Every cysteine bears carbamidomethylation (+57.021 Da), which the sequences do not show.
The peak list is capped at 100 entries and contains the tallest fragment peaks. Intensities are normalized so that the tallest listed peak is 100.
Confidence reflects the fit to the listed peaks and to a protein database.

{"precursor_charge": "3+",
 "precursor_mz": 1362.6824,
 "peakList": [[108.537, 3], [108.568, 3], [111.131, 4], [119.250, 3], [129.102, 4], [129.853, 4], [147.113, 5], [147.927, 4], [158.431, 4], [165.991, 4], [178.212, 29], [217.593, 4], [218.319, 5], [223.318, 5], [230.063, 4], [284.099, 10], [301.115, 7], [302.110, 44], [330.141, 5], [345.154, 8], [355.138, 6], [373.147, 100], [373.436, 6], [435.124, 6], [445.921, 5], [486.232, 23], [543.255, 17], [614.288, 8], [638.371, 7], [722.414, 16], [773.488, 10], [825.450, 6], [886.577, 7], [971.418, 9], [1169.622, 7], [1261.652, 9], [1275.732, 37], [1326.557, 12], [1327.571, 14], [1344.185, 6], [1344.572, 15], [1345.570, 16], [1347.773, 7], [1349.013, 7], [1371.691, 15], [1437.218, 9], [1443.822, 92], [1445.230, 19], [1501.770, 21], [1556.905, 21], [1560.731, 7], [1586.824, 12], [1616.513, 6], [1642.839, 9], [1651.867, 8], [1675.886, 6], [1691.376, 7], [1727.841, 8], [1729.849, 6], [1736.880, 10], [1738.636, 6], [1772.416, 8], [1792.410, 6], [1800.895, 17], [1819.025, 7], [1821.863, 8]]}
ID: unassigned
Neutral mass: 4085.025 Da

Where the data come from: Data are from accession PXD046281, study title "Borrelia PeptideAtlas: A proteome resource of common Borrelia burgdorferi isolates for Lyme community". The sample material stems from Borreliella burgdorferi. Experimental condition: run type: fraction series; strain: B31-5A4; extract: total proteome, high pH reversed-phase fractionation; fraction: fraction 11.